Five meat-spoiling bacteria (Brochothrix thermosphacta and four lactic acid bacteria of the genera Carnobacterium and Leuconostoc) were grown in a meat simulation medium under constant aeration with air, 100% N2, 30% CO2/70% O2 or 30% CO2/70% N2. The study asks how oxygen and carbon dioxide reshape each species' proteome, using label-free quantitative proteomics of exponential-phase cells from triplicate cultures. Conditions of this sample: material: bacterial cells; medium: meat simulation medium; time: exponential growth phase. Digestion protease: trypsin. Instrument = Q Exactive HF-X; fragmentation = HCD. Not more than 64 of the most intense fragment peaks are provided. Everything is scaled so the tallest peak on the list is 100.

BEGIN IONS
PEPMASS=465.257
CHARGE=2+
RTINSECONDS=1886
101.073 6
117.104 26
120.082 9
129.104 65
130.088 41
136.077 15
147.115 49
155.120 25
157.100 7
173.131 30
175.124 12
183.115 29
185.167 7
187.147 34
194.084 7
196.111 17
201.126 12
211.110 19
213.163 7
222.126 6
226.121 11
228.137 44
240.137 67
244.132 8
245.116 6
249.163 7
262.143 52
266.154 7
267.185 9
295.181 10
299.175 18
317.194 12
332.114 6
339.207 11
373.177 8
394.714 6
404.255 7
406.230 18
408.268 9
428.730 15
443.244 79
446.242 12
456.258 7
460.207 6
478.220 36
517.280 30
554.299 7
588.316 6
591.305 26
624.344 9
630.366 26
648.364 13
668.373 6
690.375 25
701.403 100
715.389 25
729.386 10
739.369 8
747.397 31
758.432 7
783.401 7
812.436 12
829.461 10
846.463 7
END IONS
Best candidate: T[Dehydrated]VGVISEDK
Assignment confidence: probable
Lower-ranked matches: n/a
Molecular formula: C40H68N10O15; Intensity explained: 42%; Protein match: Aldehyde-alcohol dehydrogenase (adhE, A0AB35G039); Protein positions: 106-114; Residues whose order the peaks leave open: S6-E7
Fragment matches:
129.104: y1-18
130.088: y1-17
147.115: y1
155.120: a2
183.115: b2
222.126: b3-18
240.137: b3
244.132: y2-18
245.116: y2-17
262.143: y2
332.114: SED internal
339.207: b4
373.177: y3-18
460.207: y4-18
478.220: y4
591.305: y5
668.373: b7
690.375: y6
729.386: y7-18
747.397: y7
783.401: b8
846.463: y8